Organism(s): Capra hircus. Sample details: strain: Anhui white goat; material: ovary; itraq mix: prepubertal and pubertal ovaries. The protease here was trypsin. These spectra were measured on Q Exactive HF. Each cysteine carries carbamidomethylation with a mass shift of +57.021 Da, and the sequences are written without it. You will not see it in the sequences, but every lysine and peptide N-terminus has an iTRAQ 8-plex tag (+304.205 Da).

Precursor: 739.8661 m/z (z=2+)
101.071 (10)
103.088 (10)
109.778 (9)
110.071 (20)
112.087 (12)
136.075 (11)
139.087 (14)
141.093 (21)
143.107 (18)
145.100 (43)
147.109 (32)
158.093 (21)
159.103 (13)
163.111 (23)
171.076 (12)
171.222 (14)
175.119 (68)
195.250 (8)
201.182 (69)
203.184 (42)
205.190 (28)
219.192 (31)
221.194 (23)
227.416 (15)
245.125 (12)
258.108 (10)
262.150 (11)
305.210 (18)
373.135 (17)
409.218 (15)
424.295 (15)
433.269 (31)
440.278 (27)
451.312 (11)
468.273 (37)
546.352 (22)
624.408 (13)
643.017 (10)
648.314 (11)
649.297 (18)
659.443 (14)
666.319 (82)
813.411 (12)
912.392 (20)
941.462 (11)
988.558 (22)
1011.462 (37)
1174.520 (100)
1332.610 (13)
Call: YVMDQEFSR 99%
Modified residues: only the fixed ones
Monoisotopic mass: 1477.7178 Da
Precursor mass error: -0.1 ppm
Bonds covered: 7 of 8
Annotation:
  101.07 immonium Q
  112.09 immonium R-NH3
  136.08 immonium Y
  158.09 y1-NH3
  175.12 y1
  245.13 y2-NH3
  262.15 y2
  305.21 cleaved tag
  373.14 int. DQE
  409.22 y3
  440.28 a1
  468.27 b1
  648.31 y5-H2O
  649.30 y5-NH3
  666.32 y5
  813.41 b4
  912.39 y7
  941.46 b5
  1011.46 y8